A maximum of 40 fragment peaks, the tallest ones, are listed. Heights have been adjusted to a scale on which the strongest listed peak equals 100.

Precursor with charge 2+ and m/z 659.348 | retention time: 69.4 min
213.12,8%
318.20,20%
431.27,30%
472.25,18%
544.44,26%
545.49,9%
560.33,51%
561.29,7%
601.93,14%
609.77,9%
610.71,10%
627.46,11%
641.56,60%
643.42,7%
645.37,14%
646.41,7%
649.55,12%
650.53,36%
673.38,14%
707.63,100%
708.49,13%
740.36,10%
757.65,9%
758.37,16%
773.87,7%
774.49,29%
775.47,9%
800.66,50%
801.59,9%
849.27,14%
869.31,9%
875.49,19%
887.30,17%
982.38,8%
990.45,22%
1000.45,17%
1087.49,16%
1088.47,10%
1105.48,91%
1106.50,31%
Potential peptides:
1) VLDDTTLEINGK | 99%
Modifications: none; Formula: C56H96N14O22; Explained intensity: 58%; Bond coverage: 9 of 11; Protein: Glyceraldehyde-3-phosphate dehydrogenase (KIW84_010293, A0A9D5BDK3); Position in protein: 142-153; Species: Pisum sativum; Residues whose order the peaks leave open: N10-K12
Identified fragments: 213.12 [b(2)], 318.20 [y(3)], 431.27 [y(4)], 544.44 [y(10)-H2O²⁺ or b(5)], 560.33 [y(5)], 561.29 [y(5) M+1], 609.77 [y(11)²⁺], 645.37 [b(6)], 646.41 [b(6) M+1], 650.53 [precursor-H2O²⁺], 673.38 [y(6)], 740.36 [b(7)-H2O], 758.37 [b(7)], 774.49 [y(7)], 775.47 [y(7) M+1], 875.49 [y(8)], 887.30 [b(8)], 990.45 [y(9)], 1000.45 [b(9)], 1087.49 [y(10)-H2O], 1105.48 [y(10)], 1106.50 [y(10) M+1]

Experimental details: The sample analysed here came from Lathyrus oleraceus. Experimental condition: strain: k-3358 (low responsive); material: root; treatment: non-inoculated control; time: 4 weeks growth; medium: non-sterile soil. Digested with trypsin. Note that the data were acquired on LTQ Orbitrap with CID fragmentation. Fragment masses are of low resolution, good to about 0.5 m/z.